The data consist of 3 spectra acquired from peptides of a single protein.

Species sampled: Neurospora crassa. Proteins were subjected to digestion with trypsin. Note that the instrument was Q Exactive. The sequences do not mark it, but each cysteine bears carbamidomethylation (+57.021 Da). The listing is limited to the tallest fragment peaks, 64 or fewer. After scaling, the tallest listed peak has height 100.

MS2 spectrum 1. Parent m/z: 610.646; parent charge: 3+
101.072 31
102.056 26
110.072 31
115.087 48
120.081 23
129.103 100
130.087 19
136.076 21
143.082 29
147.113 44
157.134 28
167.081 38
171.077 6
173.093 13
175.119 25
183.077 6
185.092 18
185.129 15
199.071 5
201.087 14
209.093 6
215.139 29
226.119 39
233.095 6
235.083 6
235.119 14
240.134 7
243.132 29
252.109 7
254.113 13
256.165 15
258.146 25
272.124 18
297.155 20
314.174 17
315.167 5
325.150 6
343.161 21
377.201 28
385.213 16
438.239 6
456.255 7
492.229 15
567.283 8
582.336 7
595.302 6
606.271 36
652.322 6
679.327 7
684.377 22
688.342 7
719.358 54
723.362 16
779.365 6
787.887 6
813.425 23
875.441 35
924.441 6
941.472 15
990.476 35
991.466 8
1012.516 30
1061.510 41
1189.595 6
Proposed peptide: AAIEAANKADGVLNDTEK
Probability correct: 99%
Peaks accounted for: {"imm(E)": 102.06, "a(2)": 115.09, "y(1)-H2O": 129.10, "y(1)-NH3": 130.09, "b(2)": 143.08, "y(1)": 147.11, "internal-AI-CO": 157.13, "internal-EA-CO": 173.09, "internal-EA-H2O": 183.08, "internal-AI": 185.13, "internal-EA": 201.09, "internal-IE-CO": 215.14, "internal-IE": 243.13, "internal-EAA-H2O": 254.11, "b(3)": 256.17, "y(2)-H2O": 258.15, "internal-EAA": 272.12, "internal-KAD": 315.17, "internal-LND": 343.16, "y(3)": 377.20, "b(4)": 385.21, "b(5)-H2O": 438.24, "y(4)": 492.23, "y(11)^2+": 595.30, "y(5)": 606.27, "y(12)^2+": 652.32, "y(13)-NH3^2+": 679.33, "y(6)": 719.36, "y(14)^2+": 723.36, "y(15)-NH3^2+": 779.37, "y(15)^2+": 787.89, "y(8)": 875.44, "y(9)": 990.48, "b(11)": 1012.52, "y(10)": 1061.51, "y(11)": 1189.60}

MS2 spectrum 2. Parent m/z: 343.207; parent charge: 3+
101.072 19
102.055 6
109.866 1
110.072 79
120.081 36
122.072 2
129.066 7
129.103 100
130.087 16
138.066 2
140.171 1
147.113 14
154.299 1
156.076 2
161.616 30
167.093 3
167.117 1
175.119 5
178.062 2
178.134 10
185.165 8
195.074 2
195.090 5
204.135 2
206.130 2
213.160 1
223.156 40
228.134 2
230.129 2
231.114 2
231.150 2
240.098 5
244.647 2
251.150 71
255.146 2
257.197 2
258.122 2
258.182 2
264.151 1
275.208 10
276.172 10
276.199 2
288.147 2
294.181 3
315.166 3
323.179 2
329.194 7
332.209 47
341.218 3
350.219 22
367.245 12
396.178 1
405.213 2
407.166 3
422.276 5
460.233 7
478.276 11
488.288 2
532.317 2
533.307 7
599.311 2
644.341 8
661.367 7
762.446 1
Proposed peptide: HLVQQFKK
Probability correct: 99%
Peaks accounted for: {"imm(Q)": 101.07, "imm(H)": 110.07, "imm(F)": 120.08, "y(1)-H2O": 129.10, "y(1)-NH3": 130.09, "y(1)": 147.11, "internal-LV-CO": 185.17, "internal-LV": 213.16, "a(2)": 223.16, "internal-VQ": 228.13, "b(2)": 251.15, "y(2)-H2O": 257.20, "y(2)-NH3": 258.18, "y(2)": 275.21, "internal-FK": 276.17, "b(3)-H2O": 332.21, "internal-LVQ": 341.22, "b(3)": 350.22, "y(3)": 422.28, "b(4)": 478.28, "y(4)-NH3": 533.31, "y(5)-NH3": 661.37}

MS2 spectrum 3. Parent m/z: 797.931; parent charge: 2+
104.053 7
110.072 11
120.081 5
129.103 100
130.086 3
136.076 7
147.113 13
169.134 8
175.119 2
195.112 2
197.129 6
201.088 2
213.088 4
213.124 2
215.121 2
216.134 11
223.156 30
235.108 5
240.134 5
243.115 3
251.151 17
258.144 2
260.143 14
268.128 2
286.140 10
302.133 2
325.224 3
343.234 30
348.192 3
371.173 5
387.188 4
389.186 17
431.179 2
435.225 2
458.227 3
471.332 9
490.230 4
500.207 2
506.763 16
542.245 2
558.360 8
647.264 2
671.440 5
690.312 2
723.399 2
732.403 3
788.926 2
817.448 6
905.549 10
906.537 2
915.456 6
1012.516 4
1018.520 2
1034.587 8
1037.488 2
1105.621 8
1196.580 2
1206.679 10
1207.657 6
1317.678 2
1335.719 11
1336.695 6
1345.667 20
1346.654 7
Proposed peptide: MKETAESFLSKPVK
Probability correct: 99%
Peaks accounted for: {"imm(M)": 104.05, "imm(F)": 120.08, "y(1)-H2O": 129.10, "y(1)-NH3": 130.09, "y(1)": 147.11, "b(2)-NH3": 243.12, "b(2)": 260.14, "internal-ETA": 302.13, "y(3)-H2O": 325.22, "y(3)": 343.23, "internal-SFL": 348.19, "b(3)-H2O": 371.17, "b(3)": 389.19, "internal-ETAE": 431.18, "internal-SFLS": 435.23, "y(4)": 471.33, "b(4)": 490.23, "y(5)": 558.36, "y(6)": 671.44, "b(6)": 690.31, "y(13)-H2O^2+": 723.40, "y(13)^2+": 732.40, "p-H2O^2+": 788.93, "y(8)": 905.55, "y(9)": 1034.59, "b(9)": 1037.49, "y(10)": 1105.62, "y(11)": 1206.68, "y(12)": 1335.72}

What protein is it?
Iron-sulfur cluster biogenesis chaperone, mitochondrial (hsp70-5, Q7RVX2).

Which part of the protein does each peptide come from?
MKETAESFLSKPVK (166-179), HLVQQFKK (277-284), AAIEAANKADGVLNDTEK (569-586).

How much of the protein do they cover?
Residues covered: 40; residues in the protein: 668; coverage: 6%.